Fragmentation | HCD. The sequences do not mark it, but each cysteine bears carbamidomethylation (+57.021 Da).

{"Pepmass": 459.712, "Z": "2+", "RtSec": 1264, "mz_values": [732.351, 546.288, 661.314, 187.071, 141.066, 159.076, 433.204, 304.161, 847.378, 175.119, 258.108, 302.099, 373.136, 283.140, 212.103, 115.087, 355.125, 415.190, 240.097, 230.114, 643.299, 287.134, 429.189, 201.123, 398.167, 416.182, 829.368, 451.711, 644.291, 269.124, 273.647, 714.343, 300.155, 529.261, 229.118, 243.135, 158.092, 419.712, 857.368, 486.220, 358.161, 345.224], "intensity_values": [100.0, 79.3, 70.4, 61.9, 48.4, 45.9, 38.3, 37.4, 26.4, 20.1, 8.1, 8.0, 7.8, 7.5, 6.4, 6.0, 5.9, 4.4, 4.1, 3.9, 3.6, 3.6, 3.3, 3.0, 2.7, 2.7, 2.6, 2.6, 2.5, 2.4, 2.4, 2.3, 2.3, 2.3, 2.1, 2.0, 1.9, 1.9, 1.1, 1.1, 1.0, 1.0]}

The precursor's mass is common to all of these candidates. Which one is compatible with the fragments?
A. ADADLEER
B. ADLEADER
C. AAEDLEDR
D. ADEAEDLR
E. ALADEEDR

Chosen: A (ADADLEER).

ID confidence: confident
Assigned peaks: 175.119: y1 | 304.161: y2 | 433.204: y3 | 546.288: y4 | 273.647: y4 2+ | 661.314: y5 | 732.351: y6 | 847.378: y7 | 187.071: b2 | 258.108: b3 | 373.136: b4 | 486.220: b5 | 158.092: y1-NH3 | 287.134: y2-NH3 | 415.190: y3-H2O | 416.182: y3-NH3 | 529.261: y4-NH3 | 643.299: y5-H2O | 644.291: y5-NH3 | 714.343: y6-H2O | 829.368: y7-H2O | 240.097: b3-H2O | 355.125: b4-H2O | 159.076: a2 | 230.114: a3 | 201.123: internal DL-CO | 229.118: internal DL | 243.135: internal LE | 300.155: internal ADL | 302.099: internal DAD | 358.161: internal DLE